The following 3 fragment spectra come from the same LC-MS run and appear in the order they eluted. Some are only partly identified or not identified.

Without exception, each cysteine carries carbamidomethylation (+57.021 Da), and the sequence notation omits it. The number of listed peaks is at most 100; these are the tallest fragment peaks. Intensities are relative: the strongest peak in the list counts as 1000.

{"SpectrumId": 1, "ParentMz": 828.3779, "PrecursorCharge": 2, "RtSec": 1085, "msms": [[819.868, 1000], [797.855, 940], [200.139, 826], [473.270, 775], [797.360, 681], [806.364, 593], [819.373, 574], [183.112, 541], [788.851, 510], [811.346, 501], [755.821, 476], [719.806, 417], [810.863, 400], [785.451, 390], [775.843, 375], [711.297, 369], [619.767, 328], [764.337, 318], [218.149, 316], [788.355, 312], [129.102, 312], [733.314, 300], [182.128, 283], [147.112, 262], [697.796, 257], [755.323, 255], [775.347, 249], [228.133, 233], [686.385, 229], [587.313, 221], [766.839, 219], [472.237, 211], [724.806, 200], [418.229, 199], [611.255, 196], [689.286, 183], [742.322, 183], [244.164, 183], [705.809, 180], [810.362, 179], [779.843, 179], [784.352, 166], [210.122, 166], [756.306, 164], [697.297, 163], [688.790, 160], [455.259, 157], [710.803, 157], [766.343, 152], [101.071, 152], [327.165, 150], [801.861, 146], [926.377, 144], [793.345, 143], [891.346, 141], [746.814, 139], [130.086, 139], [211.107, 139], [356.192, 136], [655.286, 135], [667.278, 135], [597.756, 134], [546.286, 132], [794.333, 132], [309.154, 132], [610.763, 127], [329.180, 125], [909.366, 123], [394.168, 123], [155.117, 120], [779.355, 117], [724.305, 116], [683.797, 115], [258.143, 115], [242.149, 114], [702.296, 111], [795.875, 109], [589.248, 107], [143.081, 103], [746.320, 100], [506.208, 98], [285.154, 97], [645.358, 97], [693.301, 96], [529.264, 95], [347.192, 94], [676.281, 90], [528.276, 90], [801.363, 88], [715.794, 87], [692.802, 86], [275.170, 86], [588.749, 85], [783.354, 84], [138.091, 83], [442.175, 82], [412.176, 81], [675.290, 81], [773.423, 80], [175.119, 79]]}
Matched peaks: 147.112 is y1, 218.149 is y2, 347.192 is y3, 418.229 is y4, 546.286 is y5, 645.358 is y6, 926.377 is y8, 228.133 is b2, 285.154 is b3, 528.276 is b6, 129.102 is y1-H2O, 130.086 is y1-NH3, 329.180 is y3-H2O, 529.264 is y5-NH3, 909.366 is y8-NH3, 705.809 is y14-H2O 2+, 210.122 is b2-H2O, 211.107 is b2-NH3, 412.176 is b5-NH3, 101.071 is a1, 200.139 is a2, 819.373 is precursor-H2O 2+, 819.868 is precursor-NH3 2+, 258.143 is int(GVT), 356.192 is int(QVQ)
Top candidate: QVGSGVTTDQVQAEAK, carrying a calcium ion in place of two protons (+37.947 Da) at an undetermined site [strong]
Precursor neutral mass: 1654.741 Da

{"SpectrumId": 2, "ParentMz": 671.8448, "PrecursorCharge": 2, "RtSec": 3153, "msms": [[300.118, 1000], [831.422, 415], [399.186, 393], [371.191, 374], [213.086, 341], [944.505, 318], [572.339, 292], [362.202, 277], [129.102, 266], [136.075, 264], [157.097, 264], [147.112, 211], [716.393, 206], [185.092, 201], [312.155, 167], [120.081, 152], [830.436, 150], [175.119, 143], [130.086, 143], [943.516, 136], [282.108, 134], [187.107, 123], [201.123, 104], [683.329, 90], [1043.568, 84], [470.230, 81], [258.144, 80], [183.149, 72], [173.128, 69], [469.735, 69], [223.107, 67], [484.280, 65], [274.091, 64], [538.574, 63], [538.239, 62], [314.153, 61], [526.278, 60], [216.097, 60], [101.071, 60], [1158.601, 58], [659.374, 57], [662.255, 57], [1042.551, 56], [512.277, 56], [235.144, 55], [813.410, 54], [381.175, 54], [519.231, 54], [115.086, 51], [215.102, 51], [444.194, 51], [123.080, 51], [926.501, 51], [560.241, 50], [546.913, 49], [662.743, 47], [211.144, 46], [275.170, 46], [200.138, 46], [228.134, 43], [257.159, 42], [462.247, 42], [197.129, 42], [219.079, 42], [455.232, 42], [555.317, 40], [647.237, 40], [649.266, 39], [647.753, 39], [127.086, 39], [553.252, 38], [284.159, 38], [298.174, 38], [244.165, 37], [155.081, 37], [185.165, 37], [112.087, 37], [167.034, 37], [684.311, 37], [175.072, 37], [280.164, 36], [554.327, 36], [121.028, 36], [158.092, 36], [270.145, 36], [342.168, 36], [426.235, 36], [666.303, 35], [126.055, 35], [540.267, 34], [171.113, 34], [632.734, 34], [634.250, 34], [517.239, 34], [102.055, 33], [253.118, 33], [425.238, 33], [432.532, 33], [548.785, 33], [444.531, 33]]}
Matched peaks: 147.112 is y1, 275.170 is y2, 362.202 is y3, 572.339 is y5, 659.374 is y6, 716.393 is y7, 831.422 is y8, 944.505 is y9, 1043.568 is y10, 1158.601 is y11, 185.092 is b2, 300.118 is b3, 399.186 is b4, 512.277 is b5, 684.311 is b7, 129.102 is y1-H2O, 130.086 is y1-NH3, 257.159 is y2-H2O, 258.144 is y2-NH3, 554.327 is y5-H2O, 555.317 is y5-NH3, 813.410 is y8-H2O, 926.501 is y9-H2O, 282.108 is b3-H2O, 381.175 is b4-H2O, 666.303 is b7-H2O, 157.097 is a2, 371.191 is a4, 173.128 is int(IS-CO), 183.149 is int(PI-CO), 187.107 is int(DV-CO), 201.123 is int(IS), 211.144 is int(PI), 213.086 is int(PD), 215.102 is int(DV), 216.097 is int(SQ), 280.164 is int(SPI-H2O), 298.174 is int(SPI), 312.155 is int(PDV), 425.238 is int(PDVI), 426.235 is int(PISQ), 540.267 is int(PDVIN[Deamidated]), 101.071 is Imm-Q
Top candidate: SPDVIN[Deamidated]GSPISQK [very strong]
Chemical formula: C57H95N15O22 | Mass error: -1.9 ppm | Matched intensity: 67% | Protein's organism: Homo sapiens | Precursor neutral mass: 1341.675 Da

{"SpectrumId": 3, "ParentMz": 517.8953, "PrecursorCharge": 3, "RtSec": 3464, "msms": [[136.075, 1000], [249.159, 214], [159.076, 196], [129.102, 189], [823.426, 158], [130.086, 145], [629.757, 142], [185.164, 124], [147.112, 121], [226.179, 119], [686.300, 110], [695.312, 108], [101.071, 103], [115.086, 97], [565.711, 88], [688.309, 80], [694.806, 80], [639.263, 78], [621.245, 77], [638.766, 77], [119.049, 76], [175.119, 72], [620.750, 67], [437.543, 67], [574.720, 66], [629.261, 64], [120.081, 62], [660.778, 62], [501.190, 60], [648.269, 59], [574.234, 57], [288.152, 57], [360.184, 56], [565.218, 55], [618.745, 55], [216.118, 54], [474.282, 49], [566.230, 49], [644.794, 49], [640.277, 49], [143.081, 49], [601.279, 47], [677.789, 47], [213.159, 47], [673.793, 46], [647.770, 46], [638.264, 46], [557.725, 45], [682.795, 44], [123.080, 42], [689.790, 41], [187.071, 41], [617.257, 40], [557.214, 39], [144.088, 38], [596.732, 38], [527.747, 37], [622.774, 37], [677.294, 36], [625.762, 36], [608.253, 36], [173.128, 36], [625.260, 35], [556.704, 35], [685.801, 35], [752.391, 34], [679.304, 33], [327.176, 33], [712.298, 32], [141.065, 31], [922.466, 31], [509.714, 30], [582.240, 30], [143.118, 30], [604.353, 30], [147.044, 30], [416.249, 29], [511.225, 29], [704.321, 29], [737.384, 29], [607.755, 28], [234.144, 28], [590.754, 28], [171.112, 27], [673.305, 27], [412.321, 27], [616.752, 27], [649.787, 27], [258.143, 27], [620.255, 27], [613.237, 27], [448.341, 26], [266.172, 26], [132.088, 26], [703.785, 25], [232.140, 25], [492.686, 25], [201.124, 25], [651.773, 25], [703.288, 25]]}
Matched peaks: 147.112 is y1, 704.321 is y6, 574.234 is y9 2+, 638.264 is y10 2+, 694.806 is y11 2+, 129.102 is y1-H2O, 130.086 is y1-NH3, 258.143 is y2-NH3, 629.261 is y10-H2O 2+, 629.757 is y10-NH3 2+, 685.801 is y11-H2O 2+, 686.300 is y11-NH3 2+, 249.159 is a2, 101.071 is Imm-Q, 136.075 is Imm-Y, 695.312 is y11 2+ isotope
Top candidate: YLQEIYNSNNQK and a calcium ion in place of two protons (+37.947 Da), position not fixed by the fragments [weak]
Precursor neutral mass: 1550.664 Da

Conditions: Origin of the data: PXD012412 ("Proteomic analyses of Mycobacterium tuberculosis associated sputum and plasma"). Organisms in this study: Mycobacterium tuberculosis and Homo sapiens. Conditions of this sample: material: blood plasma; extract: FASP tryptic digest. The protease used was trypsin. The spectra come from Q Exactive, and fragmentation was by HCD.